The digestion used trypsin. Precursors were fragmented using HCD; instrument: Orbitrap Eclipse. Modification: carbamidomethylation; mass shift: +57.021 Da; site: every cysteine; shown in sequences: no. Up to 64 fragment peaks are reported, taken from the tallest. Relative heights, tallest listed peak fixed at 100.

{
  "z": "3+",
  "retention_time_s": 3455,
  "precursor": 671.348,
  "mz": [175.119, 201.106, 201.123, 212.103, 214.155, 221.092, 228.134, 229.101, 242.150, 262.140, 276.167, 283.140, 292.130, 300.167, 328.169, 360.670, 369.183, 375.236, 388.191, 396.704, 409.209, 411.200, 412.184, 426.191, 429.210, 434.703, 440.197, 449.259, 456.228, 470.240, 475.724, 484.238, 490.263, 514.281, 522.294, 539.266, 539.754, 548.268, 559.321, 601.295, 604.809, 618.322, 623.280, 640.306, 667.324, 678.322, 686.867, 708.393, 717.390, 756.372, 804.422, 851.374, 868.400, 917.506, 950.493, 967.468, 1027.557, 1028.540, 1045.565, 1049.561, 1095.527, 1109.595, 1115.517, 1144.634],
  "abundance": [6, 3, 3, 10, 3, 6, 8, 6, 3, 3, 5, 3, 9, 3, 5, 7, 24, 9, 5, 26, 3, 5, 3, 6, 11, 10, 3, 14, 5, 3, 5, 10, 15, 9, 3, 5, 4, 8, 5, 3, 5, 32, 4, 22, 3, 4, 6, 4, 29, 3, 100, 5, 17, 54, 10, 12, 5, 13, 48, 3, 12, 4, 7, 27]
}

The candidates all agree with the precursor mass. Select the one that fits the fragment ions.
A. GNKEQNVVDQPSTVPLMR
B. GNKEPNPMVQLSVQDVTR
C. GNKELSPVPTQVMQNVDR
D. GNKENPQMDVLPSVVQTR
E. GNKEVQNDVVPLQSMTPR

Option B, GNKEPNPMVQLSVQDVTR. Matched fragment ions of the b and y series: 4 for A, 22 for B, 3 for C, 6 for D and 4 for E.

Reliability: 99%
Peak annotations: 175.119: y1; 201.106: int PM-CO; 201.123: int LS; 212.103: int PN; 214.155: int QL-CO; 228.134: int VQ; 229.101: int PM; 242.150: int QL; 276.167: y2; 283.140: b3-NH3; 300.167: b3; 328.169: int PMV; 360.670: b7-NH3^2+; 369.183: b7^2+; 375.236: y3; 411.200: b4-H2O; 412.184: b4-NH3; 426.191: b8-NH3^2+; 429.210: b4; 434.703: b8^2+; 440.197: int PNPM; 456.228: int PMVQ; 475.724: b9-NH3^2+; 484.238: b9^2+; 490.263: y4; 514.281: y9-H2O^2+; 539.266: b10-H2O^2+; 539.754: b10-NH3^2+; 548.268: b10^2+; 601.295: y5-NH3; 604.809: b11^2+; 618.322: y5; 623.280: b6-NH3; 640.306: b6; 667.324: int PNPMVQ; 686.867: y12^2+; 717.390: y6; 804.422: y7; 851.374: b8-NH3; 868.400: b8; 917.506: y8; 967.468: b9; 1027.557: y9-H2O; 1028.540: y9-NH3; 1045.565: y9; 1095.527: b10; 1144.634: y10
Probably co-isolated: YGAVNQSVLFDK, 2+, precursor 670.85. Ions: 221.092: b2; 262.140: y2; 292.130: b3; 409.209: y3; 522.294: y4; 708.393: y6; 950.493: y8; 1049.561: y9